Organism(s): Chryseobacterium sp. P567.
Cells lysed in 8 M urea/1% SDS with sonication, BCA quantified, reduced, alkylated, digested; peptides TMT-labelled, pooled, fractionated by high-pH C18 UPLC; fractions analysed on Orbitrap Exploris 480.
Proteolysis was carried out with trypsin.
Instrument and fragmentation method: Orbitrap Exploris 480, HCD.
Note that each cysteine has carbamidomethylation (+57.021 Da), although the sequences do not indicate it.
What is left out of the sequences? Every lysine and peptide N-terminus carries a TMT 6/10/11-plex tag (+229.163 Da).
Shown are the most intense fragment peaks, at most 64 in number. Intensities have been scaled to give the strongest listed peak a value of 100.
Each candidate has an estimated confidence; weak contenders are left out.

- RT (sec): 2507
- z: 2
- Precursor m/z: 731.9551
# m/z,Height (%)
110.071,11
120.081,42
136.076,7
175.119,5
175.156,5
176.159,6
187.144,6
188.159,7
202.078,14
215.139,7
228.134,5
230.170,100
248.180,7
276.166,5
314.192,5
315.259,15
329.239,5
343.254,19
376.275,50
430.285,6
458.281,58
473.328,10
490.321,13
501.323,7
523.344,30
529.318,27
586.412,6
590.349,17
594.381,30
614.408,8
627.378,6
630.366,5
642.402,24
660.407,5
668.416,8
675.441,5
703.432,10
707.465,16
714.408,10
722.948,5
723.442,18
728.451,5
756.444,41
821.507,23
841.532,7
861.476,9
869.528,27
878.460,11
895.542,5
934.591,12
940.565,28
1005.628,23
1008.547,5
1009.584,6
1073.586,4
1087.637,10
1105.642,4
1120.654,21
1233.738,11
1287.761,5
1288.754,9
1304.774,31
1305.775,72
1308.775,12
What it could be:
* LDALNLAFK	0.65
* LDALNIAFK	0.35
Measured neutral mass: 1461.896 Da
Peak labels (first sequence):
| m/z | ion |
|---|---|
| 120.081 | imm F |
| 228.134 | int LN |
| 230.170 | whole tag |
| 315.259 | a1 |
| 343.254 | b1 |
| 376.275 | y1 |
| 430.285 | a2 |
| 458.281 | b2 |
| 501.323 | a3 |
| 523.344 | y2 |
| 529.318 | b3 |
| 594.381 | y3 |
| 614.408 | a4 |
| 642.402 | b4 |
| 707.465 | y4 |
| 722.948 | p-H2O++ |
| 723.442 | p-NH3++ |
| 728.451 | a5 |
| 756.444 | b5 |
| 821.507 | y5 |
| 841.532 | a6 |
| 869.528 | b6 |
| 934.591 | y6 |
| 940.565 | b7 |
| 1005.628 | y7 |
| 1087.637 | b8 |
| 1120.654 | y8 |